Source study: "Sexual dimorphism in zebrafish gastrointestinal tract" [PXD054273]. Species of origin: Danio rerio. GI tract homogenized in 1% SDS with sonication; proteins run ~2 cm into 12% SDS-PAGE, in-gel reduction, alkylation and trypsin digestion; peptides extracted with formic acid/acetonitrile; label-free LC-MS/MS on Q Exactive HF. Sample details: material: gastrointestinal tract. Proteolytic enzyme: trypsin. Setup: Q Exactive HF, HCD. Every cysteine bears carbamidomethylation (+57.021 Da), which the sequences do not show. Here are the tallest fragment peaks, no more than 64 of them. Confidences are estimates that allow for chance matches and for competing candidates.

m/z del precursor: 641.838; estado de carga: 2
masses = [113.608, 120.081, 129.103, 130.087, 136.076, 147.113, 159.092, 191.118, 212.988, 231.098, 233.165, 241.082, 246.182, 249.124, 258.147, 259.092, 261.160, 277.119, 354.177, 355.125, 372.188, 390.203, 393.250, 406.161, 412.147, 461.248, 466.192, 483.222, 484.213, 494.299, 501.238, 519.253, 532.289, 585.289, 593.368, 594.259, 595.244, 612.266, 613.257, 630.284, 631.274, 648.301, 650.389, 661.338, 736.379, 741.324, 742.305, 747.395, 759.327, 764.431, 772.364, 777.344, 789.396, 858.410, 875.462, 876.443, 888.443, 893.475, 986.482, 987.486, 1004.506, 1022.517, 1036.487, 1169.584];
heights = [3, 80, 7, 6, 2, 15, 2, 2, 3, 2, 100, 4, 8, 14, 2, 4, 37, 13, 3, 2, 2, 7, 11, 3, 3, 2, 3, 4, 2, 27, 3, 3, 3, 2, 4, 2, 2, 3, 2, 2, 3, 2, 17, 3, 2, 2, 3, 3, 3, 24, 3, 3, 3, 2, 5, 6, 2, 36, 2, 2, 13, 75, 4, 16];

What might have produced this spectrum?
LFEENGVTFVK, confident

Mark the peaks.
120.081 is imm. F; 129.103 is y_1-H2O; 130.087 is y_1-NH3; 147.113 is y_1; 231.098 is int EE-CO; 233.165 is a_2; 241.082 is int EE-H2O; 246.182 is y_2; 249.124 is int TF; 258.147 is int GVT; 259.092 is int EE; 261.160 is b_2; 277.119 is int FE; 372.188 is b_3-H2O; 390.203 is b_3; 393.250 is y_3; 406.161 is int FEE; 494.299 is y_4; 501.238 is b_4-H2O; 593.368 is y_5; 650.389 is y_6; 764.431 is y_7; 875.462 is y_8-H2O; 876.443 is y_8-NH3; 893.475 is y_8; 1004.506 is y_9-H2O; 1022.517 is y_9; 1169.584 is y_10